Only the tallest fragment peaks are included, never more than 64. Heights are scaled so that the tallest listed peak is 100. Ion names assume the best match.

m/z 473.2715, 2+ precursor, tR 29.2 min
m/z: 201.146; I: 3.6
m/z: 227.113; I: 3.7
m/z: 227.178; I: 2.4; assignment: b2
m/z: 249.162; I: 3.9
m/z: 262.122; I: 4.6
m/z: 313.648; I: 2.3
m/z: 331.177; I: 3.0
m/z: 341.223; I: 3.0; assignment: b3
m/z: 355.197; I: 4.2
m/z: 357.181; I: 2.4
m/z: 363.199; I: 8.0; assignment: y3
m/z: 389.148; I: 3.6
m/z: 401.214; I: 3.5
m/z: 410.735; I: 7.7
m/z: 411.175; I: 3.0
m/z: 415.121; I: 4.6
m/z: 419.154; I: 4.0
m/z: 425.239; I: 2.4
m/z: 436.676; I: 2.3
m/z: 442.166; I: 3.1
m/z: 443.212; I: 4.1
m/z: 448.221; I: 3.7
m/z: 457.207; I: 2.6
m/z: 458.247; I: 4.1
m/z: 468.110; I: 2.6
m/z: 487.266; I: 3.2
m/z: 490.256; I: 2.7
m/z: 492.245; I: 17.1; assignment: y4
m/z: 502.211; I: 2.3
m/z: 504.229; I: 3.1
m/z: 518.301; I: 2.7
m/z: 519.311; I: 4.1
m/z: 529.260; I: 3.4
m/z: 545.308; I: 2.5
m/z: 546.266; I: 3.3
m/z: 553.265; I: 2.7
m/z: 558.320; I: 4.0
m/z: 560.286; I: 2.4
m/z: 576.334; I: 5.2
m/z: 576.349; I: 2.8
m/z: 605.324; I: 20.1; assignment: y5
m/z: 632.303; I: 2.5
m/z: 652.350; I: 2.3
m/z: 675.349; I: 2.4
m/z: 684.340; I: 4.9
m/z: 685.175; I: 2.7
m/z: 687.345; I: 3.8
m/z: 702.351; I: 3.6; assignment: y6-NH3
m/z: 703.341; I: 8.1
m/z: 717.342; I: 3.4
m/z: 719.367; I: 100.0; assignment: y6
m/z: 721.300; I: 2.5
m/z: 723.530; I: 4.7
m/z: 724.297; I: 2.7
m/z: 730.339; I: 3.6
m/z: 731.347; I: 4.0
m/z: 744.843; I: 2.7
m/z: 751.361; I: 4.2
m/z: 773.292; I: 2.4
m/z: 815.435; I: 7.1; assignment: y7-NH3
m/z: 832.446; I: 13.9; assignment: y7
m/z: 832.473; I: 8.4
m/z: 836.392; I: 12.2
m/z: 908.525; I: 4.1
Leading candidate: LLNLETSR, 0.99
Formula: C40H72N12O14; Bond coverage: 5 of 7; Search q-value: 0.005; From protein: Tol-Pal system protein TolB (tolB, Q9A3H4); Protein positions: 229-236; Organism: Caulobacter vibrioides; Termini: one end was not made by the enzyme

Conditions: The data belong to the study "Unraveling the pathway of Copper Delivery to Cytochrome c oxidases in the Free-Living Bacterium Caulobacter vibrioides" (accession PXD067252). Taxon: Caulobacter vibrioides NA1000. Sample details: strain: NA1000; material: whole cells. The proteins had been digested by trypsin. Instrument = timsTOF Pro.